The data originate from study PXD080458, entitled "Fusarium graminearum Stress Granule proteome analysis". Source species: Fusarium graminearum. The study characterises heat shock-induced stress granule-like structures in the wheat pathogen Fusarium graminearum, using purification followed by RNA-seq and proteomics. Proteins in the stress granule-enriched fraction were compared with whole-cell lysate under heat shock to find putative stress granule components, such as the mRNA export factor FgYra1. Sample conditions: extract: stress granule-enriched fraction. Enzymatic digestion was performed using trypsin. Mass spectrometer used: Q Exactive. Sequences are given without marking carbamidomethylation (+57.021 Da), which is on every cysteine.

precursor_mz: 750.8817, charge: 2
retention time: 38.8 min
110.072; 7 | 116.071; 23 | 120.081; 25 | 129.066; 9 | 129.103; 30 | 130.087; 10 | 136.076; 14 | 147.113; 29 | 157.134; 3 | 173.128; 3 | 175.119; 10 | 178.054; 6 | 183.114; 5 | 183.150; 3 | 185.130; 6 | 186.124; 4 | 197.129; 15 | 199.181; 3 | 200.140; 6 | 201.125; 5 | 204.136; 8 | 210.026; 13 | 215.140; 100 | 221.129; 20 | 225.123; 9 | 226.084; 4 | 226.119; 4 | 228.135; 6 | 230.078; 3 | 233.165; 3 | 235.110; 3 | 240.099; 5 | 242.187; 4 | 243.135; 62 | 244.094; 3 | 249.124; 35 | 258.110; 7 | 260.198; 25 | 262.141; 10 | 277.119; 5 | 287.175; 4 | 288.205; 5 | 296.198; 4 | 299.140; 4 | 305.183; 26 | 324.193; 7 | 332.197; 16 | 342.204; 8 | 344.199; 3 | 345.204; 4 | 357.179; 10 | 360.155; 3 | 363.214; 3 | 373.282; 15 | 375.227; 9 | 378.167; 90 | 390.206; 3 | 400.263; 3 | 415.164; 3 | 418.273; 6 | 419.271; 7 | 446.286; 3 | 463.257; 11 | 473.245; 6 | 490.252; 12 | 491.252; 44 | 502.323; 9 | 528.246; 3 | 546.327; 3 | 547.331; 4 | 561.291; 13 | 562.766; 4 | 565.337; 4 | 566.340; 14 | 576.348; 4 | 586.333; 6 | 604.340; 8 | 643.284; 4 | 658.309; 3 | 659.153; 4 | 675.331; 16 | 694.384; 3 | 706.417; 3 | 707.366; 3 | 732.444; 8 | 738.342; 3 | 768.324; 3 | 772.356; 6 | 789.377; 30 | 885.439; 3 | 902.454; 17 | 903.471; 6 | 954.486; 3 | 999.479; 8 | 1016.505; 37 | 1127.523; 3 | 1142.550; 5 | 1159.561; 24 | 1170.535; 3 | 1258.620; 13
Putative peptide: EIVE[Methyl]NLNNADLDK
Est. probability: 90%
Next best: none
Formula: C63H105N17O25
Backbone bonds with an ion: 11 of 12
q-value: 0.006
Protein: Triosephosphate isomerase (FUG_LOCUS103904, A0A2H3G528)
Species: Gibberella zeae
Matched peaks: 147.11: y1 +K, 262.14: y2 +D, 375.23: y3 +L, 490.25: y4 +D, 561.29: y5 +A, 675.33: y6 +N, 789.38: y7 +N, 902.45: y8 +L, 1016.51: y9 +N, 1159.56: y10 +E[Methyl], 243.14: b2 +EI, 342.20: b3 +V, 129.10: y1-H2O, 130.09: y1-NH3, 658.31: y6-NH3, 772.36: y7-NH3, 885.44: y8-NH3, 999.48: y9-NH3, 225.12: b2-H2O, 324.19: b3-H2O, 694.38: b6-H2O, 215.14: a2, 357.18: int VE[Methyl]N